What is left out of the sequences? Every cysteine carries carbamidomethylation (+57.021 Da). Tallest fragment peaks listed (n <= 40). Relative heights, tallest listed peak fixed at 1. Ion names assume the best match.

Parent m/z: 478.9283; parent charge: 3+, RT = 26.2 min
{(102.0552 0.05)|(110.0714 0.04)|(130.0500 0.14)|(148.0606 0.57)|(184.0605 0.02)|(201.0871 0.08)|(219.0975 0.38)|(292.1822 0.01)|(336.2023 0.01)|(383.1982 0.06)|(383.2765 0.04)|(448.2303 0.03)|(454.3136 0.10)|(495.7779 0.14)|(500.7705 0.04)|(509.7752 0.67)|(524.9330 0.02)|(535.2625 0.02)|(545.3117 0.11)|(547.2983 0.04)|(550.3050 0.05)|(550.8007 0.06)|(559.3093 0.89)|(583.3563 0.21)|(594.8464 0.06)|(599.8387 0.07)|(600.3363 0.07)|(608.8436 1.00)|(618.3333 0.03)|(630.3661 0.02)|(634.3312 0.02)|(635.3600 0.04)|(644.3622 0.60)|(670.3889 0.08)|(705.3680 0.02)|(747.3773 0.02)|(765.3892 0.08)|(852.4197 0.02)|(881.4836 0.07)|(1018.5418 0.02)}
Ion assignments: y1 = 148.06, y2 = 219.10, y7 = 765.39, y7^2 = 383.20, y8 = 852.42, b3 = 383.28, b4 = 454.31, b5 = 583.36, b5^2 = 292.18, b6 = 670.39, b8 = 881.48, b9 = 1018.54, b9^2 = 509.78, b10^2 = 559.31, b11^2 = 608.84, b12^2 = 644.36, y1-18 = 130.05, y2-18 = 201.09, y7-18 = 747.38, b9-18^2 = 500.77, b10-18^2 = 550.31, b10-17^2 = 550.80, b11-18^2 = 599.84, b11-17^2 = 600.34, b12-18^2 = 635.36, int(HVV) = 336.20, int(PNHV) = 448.23, int(PNHVV) = 547.30, int(PNHVVA) = 618.33, immonium E = 102.06, immonium H = 110.07
Matches:
1. RLLAESPNHVVAE, probability 99%
Modifications: none; Elemental formula: C62H103N19O20; Theoretical neutral mass: 1433.7627 Da; Precursor error: +0.3 ppm; Matched intensity: 93%; Precursor neutral mass: 1433.763 Da; Stretches of unproven order: R1-L3, P7-N8

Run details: Experimental condition: run type: standard. Fragmentation | HCD. No biological sample was used; the peptides were synthesised.